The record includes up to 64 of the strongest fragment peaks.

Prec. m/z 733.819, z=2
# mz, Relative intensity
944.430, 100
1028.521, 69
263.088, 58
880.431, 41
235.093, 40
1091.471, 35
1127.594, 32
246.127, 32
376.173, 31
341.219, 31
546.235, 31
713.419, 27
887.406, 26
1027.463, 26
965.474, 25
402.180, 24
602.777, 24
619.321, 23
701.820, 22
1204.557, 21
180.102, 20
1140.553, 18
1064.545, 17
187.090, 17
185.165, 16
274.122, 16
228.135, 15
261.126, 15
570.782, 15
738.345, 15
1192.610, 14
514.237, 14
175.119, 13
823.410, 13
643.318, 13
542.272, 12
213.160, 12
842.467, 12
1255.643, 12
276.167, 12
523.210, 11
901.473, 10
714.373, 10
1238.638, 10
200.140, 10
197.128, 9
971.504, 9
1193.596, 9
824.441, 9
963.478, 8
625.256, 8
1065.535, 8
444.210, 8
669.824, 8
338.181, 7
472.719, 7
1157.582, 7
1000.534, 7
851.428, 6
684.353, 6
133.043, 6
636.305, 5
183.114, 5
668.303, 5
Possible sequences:
1. MMLM[Oxidation]GPM[Oxidation]TGFYR, probability 0.99
Modified residues: oxidation on M4 and oxidation on M7
Elemental formula: C63H99N15O17S4
Monoisotopic mass: 1465.6226 Da
Bond coverage: 9 of 11
Neutral mass: 1465.623 Da
Assigned peaks: {"y1": 175.119, "y2": 338.181, "y4": 542.272, "y5": 643.318, "y7": 887.406, "y7^2+": 444.210, "y8": 944.430, "y8^2+": 472.719, "y9": 1091.471, "y9^2+": 546.235, "y10": 1204.557, "y10^2+": 602.777, "y11^2+": 668.303, "b2": 263.088, "b3": 376.173, "b4": 523.210, "y7-CH4SO": 823.410, "y8-CH4SO": 880.431, "y9-CH4SO": 1027.463, "y9-CH4SO^2+": 514.237, "y10-CH4SO": 1140.553, "y10-CH4SO^2+": 570.782, "a2": 235.093, "p-CH4SO^2+": 701.820}
Looks chimeric with: C[Carbamidomethyl]LQVNLLM[Oxidation]SDTR, 2+, precursor 733.36. Ions: b2 274.122, y2 276.167, b3 402.180, y6 738.345, y7 851.428, y8 965.474, y9 1064.545

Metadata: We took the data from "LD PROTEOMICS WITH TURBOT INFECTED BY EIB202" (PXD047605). The biological source of the sample is Scophthalmus maximus. Turbot were injected intraperitoneally with PBS, live Edwardsiella piscicida EIB202, or inactivated EIB202 to test how immune stimulation changes the liver lipid droplet proteome. Liver lipid droplets were isolated 48 hours after injection and analysed by label-free quantitative proteomics. Sample details: material: liver lipid droplets; time: 48 hours post-injection; treatment: PBS injection (control). Cleaved with trypsin. Fragmentation was carried out by HCD, with Q Exactive HF as the instrument.